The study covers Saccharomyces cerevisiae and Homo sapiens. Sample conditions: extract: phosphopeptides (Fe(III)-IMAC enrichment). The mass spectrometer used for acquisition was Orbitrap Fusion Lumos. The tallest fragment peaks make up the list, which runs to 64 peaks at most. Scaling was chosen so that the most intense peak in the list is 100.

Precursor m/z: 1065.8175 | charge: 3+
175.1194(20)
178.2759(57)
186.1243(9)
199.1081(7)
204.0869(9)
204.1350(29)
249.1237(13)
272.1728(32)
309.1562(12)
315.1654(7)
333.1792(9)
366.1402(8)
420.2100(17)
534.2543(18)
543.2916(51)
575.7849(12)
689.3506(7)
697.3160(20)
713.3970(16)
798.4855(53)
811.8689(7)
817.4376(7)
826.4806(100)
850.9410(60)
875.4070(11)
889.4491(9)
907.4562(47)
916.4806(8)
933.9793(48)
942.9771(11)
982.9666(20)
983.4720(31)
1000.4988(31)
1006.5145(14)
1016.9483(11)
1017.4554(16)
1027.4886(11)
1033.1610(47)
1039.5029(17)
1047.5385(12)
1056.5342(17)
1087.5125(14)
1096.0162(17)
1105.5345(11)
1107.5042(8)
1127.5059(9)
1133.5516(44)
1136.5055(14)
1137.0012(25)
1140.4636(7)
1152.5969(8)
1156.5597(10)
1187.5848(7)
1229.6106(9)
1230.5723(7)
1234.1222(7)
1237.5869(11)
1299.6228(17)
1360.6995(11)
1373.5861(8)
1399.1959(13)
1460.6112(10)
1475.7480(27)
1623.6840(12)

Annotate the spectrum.
y2+	204.1350
y3+	333.1792
y4+	420.2100
y5+	534.2543
y6+	697.3160
y8+	907.4562
y10+	1133.5516
b3++	186.1243
b5+	543.2916
b7+	713.3970
b8+	826.4806
b14+	1475.7480
y3-H2O+	315.1654
y8-H2O+	889.4491
y12-H3PO4+	1299.6228
y14-H3PO4++	811.8689
b16-H3PO4++	850.9410
b18-H3PO4++	982.9666
b20-H3PO4++	1096.0162
a8+	798.4855
precursor-H3PO4+++	1033.1610
internal-PPN	309.1562
b18-H3PO4++ isotope	983.4720

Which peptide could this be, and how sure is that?
LRTGDLGIPPNPEDRS(+79.97)PS(+79.97)PEPIYNSEGK
How sure: very strong, 99%
Alternative assignments: none in contention